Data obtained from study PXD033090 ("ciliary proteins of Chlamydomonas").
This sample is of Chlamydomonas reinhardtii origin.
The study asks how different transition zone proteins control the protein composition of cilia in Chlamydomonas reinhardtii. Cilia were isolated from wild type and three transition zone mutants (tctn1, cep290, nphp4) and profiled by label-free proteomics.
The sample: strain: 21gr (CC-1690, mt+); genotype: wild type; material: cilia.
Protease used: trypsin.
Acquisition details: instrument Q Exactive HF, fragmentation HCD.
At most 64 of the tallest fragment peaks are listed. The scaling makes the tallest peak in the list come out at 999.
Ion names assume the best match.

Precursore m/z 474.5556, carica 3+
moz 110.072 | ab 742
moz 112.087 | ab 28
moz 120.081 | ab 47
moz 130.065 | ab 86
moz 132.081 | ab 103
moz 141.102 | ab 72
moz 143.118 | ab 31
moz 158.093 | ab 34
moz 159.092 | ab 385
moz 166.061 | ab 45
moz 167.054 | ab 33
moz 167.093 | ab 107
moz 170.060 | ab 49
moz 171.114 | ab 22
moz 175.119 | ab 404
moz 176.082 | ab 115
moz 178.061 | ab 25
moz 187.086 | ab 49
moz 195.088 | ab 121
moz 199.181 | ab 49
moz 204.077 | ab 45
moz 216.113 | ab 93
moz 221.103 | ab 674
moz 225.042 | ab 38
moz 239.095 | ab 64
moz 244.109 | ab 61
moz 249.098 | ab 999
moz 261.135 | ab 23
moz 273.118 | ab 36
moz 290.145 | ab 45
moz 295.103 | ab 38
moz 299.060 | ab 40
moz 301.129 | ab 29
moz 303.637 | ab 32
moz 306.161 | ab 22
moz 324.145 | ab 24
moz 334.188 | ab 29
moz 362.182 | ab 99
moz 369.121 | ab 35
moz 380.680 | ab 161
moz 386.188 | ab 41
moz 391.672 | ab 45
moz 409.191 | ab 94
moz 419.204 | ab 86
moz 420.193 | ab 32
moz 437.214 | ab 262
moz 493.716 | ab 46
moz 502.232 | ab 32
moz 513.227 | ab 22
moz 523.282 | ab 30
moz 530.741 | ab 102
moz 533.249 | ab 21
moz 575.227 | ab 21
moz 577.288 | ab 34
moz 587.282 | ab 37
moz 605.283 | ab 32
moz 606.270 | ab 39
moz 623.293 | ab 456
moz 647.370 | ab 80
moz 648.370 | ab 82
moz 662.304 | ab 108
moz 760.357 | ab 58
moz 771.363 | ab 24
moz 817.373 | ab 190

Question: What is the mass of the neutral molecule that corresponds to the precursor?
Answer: 1420.645 Da, where the mass equals 3 times (m/z − 1.00728).

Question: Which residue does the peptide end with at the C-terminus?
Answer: Arginine [R].

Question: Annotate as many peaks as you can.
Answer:
175.119: y1 +R
290.145: y2 +D
437.214: y3 +F
623.293: y4 +W
760.357: y5 +H
380.680: y5 2+
817.373: y6 +G
409.191: y6 2+
502.232: y7 2+ +W
530.741: y8 2+ +G
587.282: y9 2+ +L
249.098: b2 +[Gln->pyro-Glu]-QH
362.182: b3 +L
419.204: b4 +G
605.283: b5 +W
662.304: b6 +G
158.093: y1-NH3
273.118: y2-NH3
606.270: y4-NH3
303.637: y4-NH3 2+
493.716: y7-NH3 2+
391.672: b7-NH3 2+
221.103: a2
334.188: a3
577.288: a5
143.118: int(LG-CO)
167.093: int(GH-CO)
171.114: int(LG)
195.088: int(GH)
216.113: int(GW-CO)
244.109: int(GW)
301.129: int(GWG)
324.145: int(HW)
110.072: imm. H
112.087: imm. R-NH3
120.081: imm. F
159.092: imm. W

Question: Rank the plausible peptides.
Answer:
- [Gln->pyro-Glu]-QHLGWGHWFDR (very high)

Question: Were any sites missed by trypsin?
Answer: No, none.